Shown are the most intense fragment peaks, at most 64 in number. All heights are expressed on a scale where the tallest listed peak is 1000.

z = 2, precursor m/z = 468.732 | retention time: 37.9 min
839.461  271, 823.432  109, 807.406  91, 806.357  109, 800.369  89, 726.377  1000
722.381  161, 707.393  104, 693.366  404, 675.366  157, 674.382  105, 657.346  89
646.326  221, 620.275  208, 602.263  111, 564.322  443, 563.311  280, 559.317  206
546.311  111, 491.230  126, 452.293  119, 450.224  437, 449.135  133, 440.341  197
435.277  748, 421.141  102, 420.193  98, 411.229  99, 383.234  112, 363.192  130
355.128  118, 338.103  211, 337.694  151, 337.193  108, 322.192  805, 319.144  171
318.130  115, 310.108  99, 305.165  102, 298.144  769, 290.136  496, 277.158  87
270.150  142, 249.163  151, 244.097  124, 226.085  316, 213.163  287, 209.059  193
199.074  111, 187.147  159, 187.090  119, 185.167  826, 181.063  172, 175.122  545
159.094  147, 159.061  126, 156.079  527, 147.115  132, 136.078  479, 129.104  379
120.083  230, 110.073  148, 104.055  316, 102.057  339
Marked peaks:
- y1, 175.122
- y2, 322.192
- y3, 435.277
- y4, 564.322
- y5, 693.366
- y6, 807.406
- b2, 244.097
- y2-17, 305.165
- y4-18, 546.311
- b2-18, 226.085
- b3-18, 355.128
- a1, 102.057
- immonium F, 120.083
Putative peptide: ENEELFR
Match confidence: 99%
PTMs: none | Chemical formula: C40H61N11O15 | Explained intensity: 28% | Cleavages seen: 6 of 6 | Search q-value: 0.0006 | Protein: Fe-S cluster assembly protein SufB (sufB, A0A1D2KL64) | Species: Brochothrix thermosphacta | Measured neutral mass: 935.449 Da | Stretches of unproven order: none

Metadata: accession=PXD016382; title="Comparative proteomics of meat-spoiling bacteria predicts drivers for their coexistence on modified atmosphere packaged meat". The proteins underwent trypsin digestion. Instrument: Q Exactive HF-X; fragmentation: HCD.